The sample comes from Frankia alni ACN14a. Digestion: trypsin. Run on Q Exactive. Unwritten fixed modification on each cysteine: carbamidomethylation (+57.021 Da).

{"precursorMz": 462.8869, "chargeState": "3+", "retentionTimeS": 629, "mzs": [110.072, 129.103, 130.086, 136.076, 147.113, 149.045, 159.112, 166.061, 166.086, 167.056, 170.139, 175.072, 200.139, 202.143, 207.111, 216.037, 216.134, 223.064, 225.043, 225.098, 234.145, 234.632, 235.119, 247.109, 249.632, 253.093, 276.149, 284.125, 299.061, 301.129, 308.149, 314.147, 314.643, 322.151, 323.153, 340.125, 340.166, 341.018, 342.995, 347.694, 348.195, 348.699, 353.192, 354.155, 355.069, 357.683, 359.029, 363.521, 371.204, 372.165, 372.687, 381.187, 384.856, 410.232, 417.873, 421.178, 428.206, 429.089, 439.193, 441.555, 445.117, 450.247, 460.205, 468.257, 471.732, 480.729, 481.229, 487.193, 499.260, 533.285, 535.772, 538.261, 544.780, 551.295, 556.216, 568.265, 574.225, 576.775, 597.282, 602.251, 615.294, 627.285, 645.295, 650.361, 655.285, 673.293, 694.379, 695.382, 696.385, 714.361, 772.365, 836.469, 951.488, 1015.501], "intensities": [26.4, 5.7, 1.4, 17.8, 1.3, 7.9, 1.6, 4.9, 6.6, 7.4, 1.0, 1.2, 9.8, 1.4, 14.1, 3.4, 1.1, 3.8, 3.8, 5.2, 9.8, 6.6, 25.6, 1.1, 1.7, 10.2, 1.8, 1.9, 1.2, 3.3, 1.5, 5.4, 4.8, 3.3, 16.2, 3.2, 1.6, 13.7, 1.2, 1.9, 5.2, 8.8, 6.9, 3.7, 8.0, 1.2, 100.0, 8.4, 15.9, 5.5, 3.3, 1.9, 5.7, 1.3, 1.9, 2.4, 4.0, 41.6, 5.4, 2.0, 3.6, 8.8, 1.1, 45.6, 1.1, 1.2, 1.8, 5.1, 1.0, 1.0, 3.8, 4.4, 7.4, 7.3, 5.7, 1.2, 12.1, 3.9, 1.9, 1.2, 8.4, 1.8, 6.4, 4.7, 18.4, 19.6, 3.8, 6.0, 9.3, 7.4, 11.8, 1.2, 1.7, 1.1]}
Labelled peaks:
110.072: immonium H
129.103: y1-18
130.086: y1-17
136.076: immonium Y
147.113: y1
207.111: a2
216.134: y2-18
234.145: y2
234.632: y4^2+
276.149: y5-64^2+
308.149: y5^2+
322.151: internal-PHS
340.125: internal-HDS
353.192: y3-18
354.155: b3-18
357.683: y6^2+
371.204: y3
372.165: b3
384.856: y10^3+
439.193: internal-HDSV
441.555: parent-64^3+
450.247: y4-18
460.205: b8^2+
468.257: y4
487.193: b4
544.780: y10-64^2+
551.295: y5-64
556.216: b5-18
568.265: y10-17^2+
574.225: b5
576.775: y10^2+
597.282: y5-18
615.294: y5
645.295: a6
650.361: y6-64
655.285: b6-18
673.293: b6
714.361: y6
772.365: b7
951.488: y9-64
1015.501: y9
Call: AYHDSVVM(ox)PHSK
Confidence: 99%
Competing matches: nothing close
Modified residues: oxidation on M8 | Chemical formula: C60H91N17O19S | Mass error: -0.7 ppm | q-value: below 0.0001 | Protein match: Small ribosomal subunit protein uS8 (rpsH, Q0RRQ7) | Residues: 20-31 | Species: Frankia alni | Measured neutral mass: 1385.639 Da | Residues whose order the peaks leave open: A1-Y2